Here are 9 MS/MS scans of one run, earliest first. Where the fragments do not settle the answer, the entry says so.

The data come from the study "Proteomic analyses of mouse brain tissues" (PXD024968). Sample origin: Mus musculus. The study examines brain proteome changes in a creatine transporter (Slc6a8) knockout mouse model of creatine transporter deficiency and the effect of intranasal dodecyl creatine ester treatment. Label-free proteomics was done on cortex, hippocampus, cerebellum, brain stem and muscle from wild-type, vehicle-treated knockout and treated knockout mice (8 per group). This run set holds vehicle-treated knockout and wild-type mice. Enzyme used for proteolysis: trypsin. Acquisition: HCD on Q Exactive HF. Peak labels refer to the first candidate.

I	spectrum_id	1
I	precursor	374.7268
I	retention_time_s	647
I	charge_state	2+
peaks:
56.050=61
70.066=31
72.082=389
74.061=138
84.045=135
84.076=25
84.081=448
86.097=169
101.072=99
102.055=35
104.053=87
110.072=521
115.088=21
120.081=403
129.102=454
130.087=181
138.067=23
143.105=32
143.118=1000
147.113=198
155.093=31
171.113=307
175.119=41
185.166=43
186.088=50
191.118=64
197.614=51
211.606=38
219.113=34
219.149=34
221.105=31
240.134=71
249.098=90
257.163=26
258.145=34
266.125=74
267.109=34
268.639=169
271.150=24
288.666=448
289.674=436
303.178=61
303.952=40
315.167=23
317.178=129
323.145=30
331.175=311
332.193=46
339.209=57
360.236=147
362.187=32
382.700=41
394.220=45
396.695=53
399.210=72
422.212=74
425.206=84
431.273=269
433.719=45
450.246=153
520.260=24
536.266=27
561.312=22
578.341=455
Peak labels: 147.11 = y1 +K; 360.24 = y3 +GR; 431.27 = y4 +A; 578.34 = y5 +F; 289.67 = y5²⁺; 339.21 = y6²⁺ +V; 171.11 = b2 +AV; 129.10 = y1-H2O; 130.09 = y1-NH3; 561.31 = y5-NH3; 143.12 = a2; 191.12 = internal FA-CO; 219.11 = internal FA; 72.08 = immonium V; 84.08 = immonium K-NH3; 120.08 = immonium F
Candidates, best first:
* AVFAGRK (confidence 98%)
PTMs: none | Formula: C34H57N11O8

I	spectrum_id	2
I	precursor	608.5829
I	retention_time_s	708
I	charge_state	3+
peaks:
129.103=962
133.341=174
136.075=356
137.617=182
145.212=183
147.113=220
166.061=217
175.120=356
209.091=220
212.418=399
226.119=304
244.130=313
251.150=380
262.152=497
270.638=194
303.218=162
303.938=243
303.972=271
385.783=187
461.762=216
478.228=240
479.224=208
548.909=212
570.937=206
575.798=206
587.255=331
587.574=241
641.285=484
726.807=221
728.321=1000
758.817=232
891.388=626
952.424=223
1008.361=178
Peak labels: 175.12 = y1 +R; 262.15 = y2 +S; 478.23 = y4 +SE; 728.32 = y6 +SY; 891.39 = y7 +Y; 244.13 = b2 +DK; 226.12 = b2-H2O; 587.26 = p-CH4SO³⁺; 136.08 = immonium Y
Candidates, best first:
* DKM(ox)M(ox)NGSHYSYSESR (confidence 98%)
PTMs: oxidation on M3 and oxidation on M4 | Formula: C73H110N22O29S2

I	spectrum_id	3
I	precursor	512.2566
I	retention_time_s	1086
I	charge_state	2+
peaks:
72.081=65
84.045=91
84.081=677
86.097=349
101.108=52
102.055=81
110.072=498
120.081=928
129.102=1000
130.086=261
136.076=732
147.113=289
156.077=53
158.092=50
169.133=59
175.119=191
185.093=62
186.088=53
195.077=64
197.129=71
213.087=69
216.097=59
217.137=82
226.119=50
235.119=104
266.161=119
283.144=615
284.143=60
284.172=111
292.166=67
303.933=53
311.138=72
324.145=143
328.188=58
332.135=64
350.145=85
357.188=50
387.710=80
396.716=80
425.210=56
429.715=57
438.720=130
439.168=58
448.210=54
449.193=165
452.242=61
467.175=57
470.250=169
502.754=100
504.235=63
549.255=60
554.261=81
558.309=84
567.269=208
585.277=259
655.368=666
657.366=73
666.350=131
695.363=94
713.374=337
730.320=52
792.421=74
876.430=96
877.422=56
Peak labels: 147.11 = y1 +K; 284.17 = y2 +H; 470.25 = y3 +W; 585.28 = y4 +D; 713.37 = y5 +K; 357.19 = y5²⁺; 876.43 = y6 +Y; 438.72 = y6²⁺; 311.14 = b2 +FY; 554.26 = b4 +KD; 129.10 = y1-H2O; 130.09 = y1-NH3; 266.16 = y2-H2O; 452.24 = y3-H2O; 567.27 = y4-H2O; 695.36 = y5-H2O; 429.72 = y6-H2O²⁺; 283.14 = a2; 292.17 = internal YK; 324.15 = internal WH; 439.17 = internal DWH; 84.08 = immonium K-NH3; 101.11 = immonium K; 110.07 = immonium H; 120.08 = immonium F; 136.08 = immonium Y
Candidates, best first:
* FYKDWHK (confidence 99%)
PTMs: none | Formula: C51H66N12O11

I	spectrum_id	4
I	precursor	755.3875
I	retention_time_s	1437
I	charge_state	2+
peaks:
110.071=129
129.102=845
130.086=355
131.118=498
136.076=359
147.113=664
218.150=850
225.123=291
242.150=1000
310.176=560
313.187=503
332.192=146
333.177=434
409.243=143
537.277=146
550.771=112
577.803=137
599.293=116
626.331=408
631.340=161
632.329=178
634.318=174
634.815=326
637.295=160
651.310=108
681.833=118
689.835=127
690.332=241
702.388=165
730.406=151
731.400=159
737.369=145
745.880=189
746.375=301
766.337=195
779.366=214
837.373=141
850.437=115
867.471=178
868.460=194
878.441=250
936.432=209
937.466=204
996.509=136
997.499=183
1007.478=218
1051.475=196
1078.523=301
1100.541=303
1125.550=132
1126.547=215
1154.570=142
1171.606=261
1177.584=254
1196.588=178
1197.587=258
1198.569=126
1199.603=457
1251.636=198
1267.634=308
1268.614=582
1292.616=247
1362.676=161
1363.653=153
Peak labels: 632.33 = y5; 746.38 = y6 +N; 1125.55 = y9 +HEL; 651.31 = b5; 878.44 = b7 +LN; 1007.48 = b8 +E; 1078.52 = b9 +A; 1363.65 = y11-H2O; 110.07 = immonium H
Candidates, best first:
* KQQHELNEAKER (confidence 75%)

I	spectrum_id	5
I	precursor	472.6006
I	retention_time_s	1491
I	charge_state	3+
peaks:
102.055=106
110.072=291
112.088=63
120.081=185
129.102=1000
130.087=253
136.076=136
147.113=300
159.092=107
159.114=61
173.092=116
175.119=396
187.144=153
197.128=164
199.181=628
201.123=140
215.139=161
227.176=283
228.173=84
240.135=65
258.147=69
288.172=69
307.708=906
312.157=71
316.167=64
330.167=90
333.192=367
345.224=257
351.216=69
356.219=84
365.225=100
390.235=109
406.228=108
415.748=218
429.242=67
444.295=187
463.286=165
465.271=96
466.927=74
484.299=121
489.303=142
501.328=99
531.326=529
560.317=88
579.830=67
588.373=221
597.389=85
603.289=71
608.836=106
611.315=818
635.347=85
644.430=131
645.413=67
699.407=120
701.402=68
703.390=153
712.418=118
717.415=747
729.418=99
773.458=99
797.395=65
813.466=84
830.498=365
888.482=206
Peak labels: 175.12 = y1 +R; 345.22 = y3 +GL; 444.30 = y4 +V; 531.33 = y5 +S; 773.46 = y7 +EL; 888.48 = y8 +D; 579.83 = y11²⁺ +AAK; 258.15 = b2 +KE; 635.35 = y12-H2O²⁺; 240.14 = b2-H2O; 312.16 = b3-NH3; 466.93 = p-NH3³⁺; 102.06 = immonium E; 112.09 = immonium R-NH3
Candidates, best first:
* KEAAKDELSVGLR (confidence 99%)
PTMs: none | Formula: C60H106N18O21
Further peaks fit a co-eluting peptide: ILEVVKDK, 2+, precursor 472.29. Ions: 147.11 = y1; 227.18 = b2; 356.22 = b3; 390.24 = y3; 489.30 = y4; 588.37 = y5; 717.42 = y6; 830.50 = y7

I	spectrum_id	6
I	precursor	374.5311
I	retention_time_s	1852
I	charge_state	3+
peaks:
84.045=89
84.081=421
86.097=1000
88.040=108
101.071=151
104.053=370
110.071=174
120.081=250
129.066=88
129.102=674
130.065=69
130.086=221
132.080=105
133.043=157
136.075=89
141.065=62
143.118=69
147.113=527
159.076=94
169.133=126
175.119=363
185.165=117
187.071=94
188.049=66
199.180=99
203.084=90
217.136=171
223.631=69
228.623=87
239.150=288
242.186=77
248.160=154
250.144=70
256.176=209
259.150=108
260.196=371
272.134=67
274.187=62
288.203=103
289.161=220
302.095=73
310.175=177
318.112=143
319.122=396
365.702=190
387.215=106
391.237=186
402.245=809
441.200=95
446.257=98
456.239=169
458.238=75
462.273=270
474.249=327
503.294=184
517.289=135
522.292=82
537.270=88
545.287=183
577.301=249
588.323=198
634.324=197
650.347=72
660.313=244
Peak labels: 147.11 = y1 +K; 260.20 = y2 +L; 391.24 = y3 +M; 462.27 = y4 +A; 577.30 = y5 +D; 256.18 = b2 +VR; 387.22 = b3 +M; 474.25 = b4 +S; 545.29 = b5 +A; 660.31 = b6 +D; 129.10 = y1-H2O; 130.09 = y1-NH3; 242.19 = y2-H2O; 239.15 = b2-NH3; 120.08 = b2-NH3²⁺; 456.24 = b4-H2O; 228.62 = b4-H2O²⁺; 446.26 = a4; 517.29 = a5; 141.07 = internal SA-H2O; 159.08 = internal SA; 187.07 = internal AD; 203.08 = internal AM; 318.11 = internal DAM; 84.08 = immonium K-NH3; 86.10 = immonium L/I; 88.04 = immonium D; 104.05 = immonium M
Candidates, best first:
* VRMSADAMLK (confidence 99%)
PTMs: none | Formula: C46H84N14O14S2

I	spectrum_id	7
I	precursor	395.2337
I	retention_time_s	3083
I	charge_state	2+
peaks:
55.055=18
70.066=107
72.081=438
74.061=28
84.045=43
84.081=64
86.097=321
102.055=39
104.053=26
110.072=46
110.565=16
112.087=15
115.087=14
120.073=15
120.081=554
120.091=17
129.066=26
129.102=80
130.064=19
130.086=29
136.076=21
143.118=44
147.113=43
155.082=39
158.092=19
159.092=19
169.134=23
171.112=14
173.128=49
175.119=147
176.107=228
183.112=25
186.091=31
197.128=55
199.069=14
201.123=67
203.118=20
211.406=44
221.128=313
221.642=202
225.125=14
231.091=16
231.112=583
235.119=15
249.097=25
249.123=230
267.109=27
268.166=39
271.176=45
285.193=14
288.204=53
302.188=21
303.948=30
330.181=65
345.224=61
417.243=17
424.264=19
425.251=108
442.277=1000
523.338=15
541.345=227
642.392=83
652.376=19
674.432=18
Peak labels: 175.12 = y1 +R; 288.20 = y2 +L; 345.22 = y3 +G; 442.28 = y4 +P; 221.64 = y4²⁺; 541.35 = y5 +V; 271.18 = y5²⁺; 642.39 = y6 +T; 249.12 = b2 +FT; 158.09 = y1-NH3; 424.26 = y4-H2O; 425.25 = y4-NH3; 231.11 = b2-H2O; 330.18 = b3-H2O; 221.13 = a2; 143.12 = internal GL-CO; 155.08 = internal PG; 169.13 = internal VP-CO; 171.11 = internal GL; 173.13 = internal TV-CO; 183.11 = internal TV-H2O; 197.13 = internal VP; 201.12 = internal TV; 268.17 = internal PGL; 70.07 = immonium P; 72.08 = immonium V; 74.06 = immonium T; 86.10 = immonium L/I; 112.09 = immonium R-NH3; 120.08 = immonium F
Candidates, best first:
* FTVPGLR (confidence 99%)
PTMs: none | Formula: C37H60N10O9

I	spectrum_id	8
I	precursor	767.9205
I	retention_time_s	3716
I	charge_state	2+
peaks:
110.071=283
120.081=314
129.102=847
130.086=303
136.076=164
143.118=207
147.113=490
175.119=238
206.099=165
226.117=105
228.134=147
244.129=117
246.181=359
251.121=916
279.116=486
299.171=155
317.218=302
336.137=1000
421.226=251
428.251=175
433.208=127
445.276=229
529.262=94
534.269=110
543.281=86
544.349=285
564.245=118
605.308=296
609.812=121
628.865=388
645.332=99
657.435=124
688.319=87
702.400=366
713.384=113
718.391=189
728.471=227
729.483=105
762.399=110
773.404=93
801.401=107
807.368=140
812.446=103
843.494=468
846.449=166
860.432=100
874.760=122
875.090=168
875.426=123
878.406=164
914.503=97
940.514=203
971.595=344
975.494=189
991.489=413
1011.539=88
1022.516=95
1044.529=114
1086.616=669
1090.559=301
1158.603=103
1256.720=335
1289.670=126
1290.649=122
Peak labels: 147.11 = y1 +K; 246.18 = y2 +V; 317.22 = y3 +A; 445.28 = y4 +Q; 544.35 = y5 +V; 657.44 = y6 +I; 728.47 = y7 +A; 843.49 = y8 +D; 971.60 = y9 +K; 1086.62 = y10 +D; 1256.72 = y12 +GI; 628.87 = y12²⁺; 702.40 = y13²⁺ +F; 279.12 = b2 +MF; 336.14 = b3 +G; 564.25 = b5 +ID; 807.37 = b7 +KD; 878.41 = b8 +A; 991.49 = b9 +I; 1090.56 = b10 +V; 609.81 = b11²⁺ +Q; 645.33 = b12²⁺ +A; 129.10 = y1-H2O; 130.09 = y1-NH3; 428.25 = y4-NH3; 251.12 = a2; 228.13 = internal VQ; 244.13 = internal DK; 299.17 = internal VQA; 433.21 = internal FGID; 120.08 = immonium F
Candidates, best first:
* MFGIDKDAIVQAVK (confidence 99%)
PTMs: none | Formula: C69H115N17O20S

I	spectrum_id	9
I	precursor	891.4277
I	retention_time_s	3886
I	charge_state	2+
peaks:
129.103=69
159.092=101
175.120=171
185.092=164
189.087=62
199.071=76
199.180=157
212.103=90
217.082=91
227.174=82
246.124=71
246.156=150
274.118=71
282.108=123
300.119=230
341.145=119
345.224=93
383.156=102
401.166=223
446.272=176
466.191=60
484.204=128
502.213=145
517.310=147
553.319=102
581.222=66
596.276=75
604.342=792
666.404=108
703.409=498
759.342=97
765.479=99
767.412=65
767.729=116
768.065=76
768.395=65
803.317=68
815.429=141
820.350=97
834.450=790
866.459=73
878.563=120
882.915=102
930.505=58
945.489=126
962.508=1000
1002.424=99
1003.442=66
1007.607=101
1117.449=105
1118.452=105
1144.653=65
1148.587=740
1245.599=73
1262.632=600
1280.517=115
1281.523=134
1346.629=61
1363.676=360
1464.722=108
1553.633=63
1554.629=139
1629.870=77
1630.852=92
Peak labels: 175.12 = y1 +R; 246.16 = y2 +A; 345.22 = y3 +V; 446.27 = y4 +T; 517.31 = y5 +A; 604.34 = y6 +S; 703.41 = y7 +V; 834.45 = y8 +M; 962.51 = y9 +Q; 1148.59 = y10 +W; 1262.63 = y11 +N; 1363.68 = y12 +T; 1464.72 = y13 +T; 217.08 = b2 +DT; 820.35 = b7; 945.49 = y9-NH3; 1245.60 = y11-NH3; 199.07 = b2-H2O; 300.12 = b3-H2O; 401.17 = b4-H2O; 502.21 = b5-H2O; 803.32 = b7-NH3; 189.09 = a2; 882.92 = p-NH3²⁺; 159.09 = immonium W
Candidates, best first:
* DTTTTNWQMVSATVAR (confidence 99%)
PTMs: none | Formula: C74H120N22O27S
Further peaks fit a co-eluting peptide: LISWYDNEYGYSNR, 2+, precursor 890.40. Ions: 227.17 = b2; 596.28 = y5; 759.34 = y6; 1002.42 = y8; 1117.45 = y9; 1280.52 = y10; 1553.63 = y12